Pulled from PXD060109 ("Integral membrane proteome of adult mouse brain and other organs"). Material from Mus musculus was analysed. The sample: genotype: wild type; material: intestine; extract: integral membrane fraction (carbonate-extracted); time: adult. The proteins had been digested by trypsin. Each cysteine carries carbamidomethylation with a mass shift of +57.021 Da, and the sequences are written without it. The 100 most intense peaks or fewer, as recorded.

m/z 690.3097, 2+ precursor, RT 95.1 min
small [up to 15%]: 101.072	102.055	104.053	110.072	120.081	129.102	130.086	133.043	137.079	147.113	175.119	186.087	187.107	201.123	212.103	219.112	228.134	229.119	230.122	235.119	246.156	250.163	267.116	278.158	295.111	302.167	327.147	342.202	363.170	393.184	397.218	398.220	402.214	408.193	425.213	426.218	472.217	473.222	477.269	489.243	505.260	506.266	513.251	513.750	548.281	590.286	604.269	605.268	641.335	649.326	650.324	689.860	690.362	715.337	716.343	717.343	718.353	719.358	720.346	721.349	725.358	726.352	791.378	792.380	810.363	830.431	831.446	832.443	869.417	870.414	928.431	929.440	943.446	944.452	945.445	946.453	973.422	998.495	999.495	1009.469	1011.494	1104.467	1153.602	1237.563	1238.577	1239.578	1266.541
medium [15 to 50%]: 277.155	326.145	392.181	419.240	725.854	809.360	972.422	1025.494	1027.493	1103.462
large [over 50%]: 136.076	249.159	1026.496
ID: LYMYCTEPFR
Estimated confidence: almost certain, 99%
Formula: C63H90N14O17S2; Precursor mass error: -0.1 ppm; Explained intensity: 45%; Cleavages seen: 8 of 9
Marked peaks:
  102.055 Imm-E
  104.053 Imm-M
  120.081 Imm-F
  133.043 Imm-C(cam)
  136.076 Imm-Y
  137.079 Imm-Y+i
  175.119 y1
  249.159 a2
  250.163 a2+i
  267.116 int(YM-CO)
  277.155 b2
  278.158 b2+i
  295.111 int(YM)
  402.214 y3-NH3
  408.193 b3
  419.240 y3
  548.281 y4
  649.326 y5
  650.324 y5+i
  809.360 y6
  810.363 y6+i
  972.422 y7
  973.422 y7+i
  1103.462 y8
  1104.467 y8+i
  1266.541 y9
Looks chimeric with: RAEDGSVIDYELIDQDAR (3+), giving y2 246.156, b4 472.217, y4 489.243, y5 604.269, b7 715.337, y7 830.431, b9 943.446, y10 1237.563